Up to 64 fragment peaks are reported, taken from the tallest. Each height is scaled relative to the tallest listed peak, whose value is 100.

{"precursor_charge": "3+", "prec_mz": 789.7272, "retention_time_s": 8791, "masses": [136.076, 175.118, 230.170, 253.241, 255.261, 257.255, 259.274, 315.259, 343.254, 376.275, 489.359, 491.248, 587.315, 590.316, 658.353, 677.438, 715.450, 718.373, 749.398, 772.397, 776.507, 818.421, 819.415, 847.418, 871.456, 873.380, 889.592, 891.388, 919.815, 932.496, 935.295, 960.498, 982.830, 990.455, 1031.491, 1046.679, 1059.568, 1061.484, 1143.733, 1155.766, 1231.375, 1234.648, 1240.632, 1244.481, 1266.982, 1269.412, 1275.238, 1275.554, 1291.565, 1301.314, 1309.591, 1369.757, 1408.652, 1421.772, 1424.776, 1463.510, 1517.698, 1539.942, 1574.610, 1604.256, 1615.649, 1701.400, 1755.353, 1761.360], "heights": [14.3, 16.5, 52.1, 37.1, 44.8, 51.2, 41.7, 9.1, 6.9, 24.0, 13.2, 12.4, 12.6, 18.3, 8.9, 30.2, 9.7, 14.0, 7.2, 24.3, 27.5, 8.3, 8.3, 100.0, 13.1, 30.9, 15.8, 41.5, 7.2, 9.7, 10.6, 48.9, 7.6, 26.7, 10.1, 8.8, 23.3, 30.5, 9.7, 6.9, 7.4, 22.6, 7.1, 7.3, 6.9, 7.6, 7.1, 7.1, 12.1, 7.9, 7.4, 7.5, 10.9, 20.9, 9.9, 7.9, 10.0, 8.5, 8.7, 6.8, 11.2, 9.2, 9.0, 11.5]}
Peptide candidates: {"[TMT6plex]-TC[Carbamidomethyl]VQELVYNC[Carbamidomethyl]VNAPVTDR": 0.99}
PTMs: a TMT 6/10/11-plex tag on the N-terminus, carbamidomethylation on C2 and carbamidomethylation on C10
Formula: C97[13C]4H164N27[15N]O33S2
Theoretical neutral mass: 2366.1562 Da
Cleavages seen: 12 of 17
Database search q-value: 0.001
Ion assignments: 847.418 is b5; 230.170 is intact tag; 960.498 is b6; 772.397 is y7; 1059.568 is b7; 590.316 is b3; 175.118 is y1; 136.076 is immonium Y; 718.373 is b4; 871.456 is y8; 587.315 is y5; 491.248 is b2; 1291.565 is y11-NH3; 1031.491 is y9; 658.353 is y6
Apparently also in the isolation window: [TMT6plex]-DNTDESVATC[Carbamidomethyl]GVIVTSLK[TMT6plex], charge 3, m/z 789.75; its peaks: 376.275 is y1; 489.359 is y2; 677.438 is y4; 776.507 is y5; 889.592 is y6; 891.388 is b6; 990.455 is b7

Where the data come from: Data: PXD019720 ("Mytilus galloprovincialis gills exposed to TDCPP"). Sample from Mytilus galloprovincialis. Conditions of this sample: run type: fraction series; material: gills; mixed conditions: control, solvent control (acetone) and TDCPP 10 µg/L at 7 and 28 days; extract: high pH reversed-phase peptide fraction; fraction: fraction 4. Peptides were generated by digestion with trypsin. Spectra were acquired on LTQ Orbitrap Elite.